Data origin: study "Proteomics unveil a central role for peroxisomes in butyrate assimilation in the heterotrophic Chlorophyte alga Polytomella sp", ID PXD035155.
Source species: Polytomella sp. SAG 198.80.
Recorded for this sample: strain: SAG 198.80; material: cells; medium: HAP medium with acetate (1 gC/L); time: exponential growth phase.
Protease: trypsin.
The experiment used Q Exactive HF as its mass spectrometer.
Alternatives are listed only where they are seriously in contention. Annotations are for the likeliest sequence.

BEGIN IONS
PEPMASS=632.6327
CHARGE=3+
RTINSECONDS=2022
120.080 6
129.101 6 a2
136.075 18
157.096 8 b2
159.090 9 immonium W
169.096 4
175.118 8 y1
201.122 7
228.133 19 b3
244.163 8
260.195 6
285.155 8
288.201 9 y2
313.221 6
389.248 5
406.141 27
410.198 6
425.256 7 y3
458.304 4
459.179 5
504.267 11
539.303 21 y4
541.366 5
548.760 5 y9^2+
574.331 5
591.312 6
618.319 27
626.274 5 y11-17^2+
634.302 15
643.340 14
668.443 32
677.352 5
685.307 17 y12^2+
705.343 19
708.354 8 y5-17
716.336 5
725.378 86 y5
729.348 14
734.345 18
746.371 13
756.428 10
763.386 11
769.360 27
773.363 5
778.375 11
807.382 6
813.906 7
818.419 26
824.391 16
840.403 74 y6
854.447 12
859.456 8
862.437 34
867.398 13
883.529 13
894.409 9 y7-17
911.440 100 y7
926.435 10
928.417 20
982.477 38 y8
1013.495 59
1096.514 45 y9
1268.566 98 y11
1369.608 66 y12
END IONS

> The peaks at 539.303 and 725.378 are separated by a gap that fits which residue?
Here the gap is 186.075, a match for tryptophan (W) with its residue mass of 186.079.

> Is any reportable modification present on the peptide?
No modification to report.

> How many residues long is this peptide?
Residue count: 17.

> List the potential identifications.
VGAIWTGDNAADWNHLR (90%)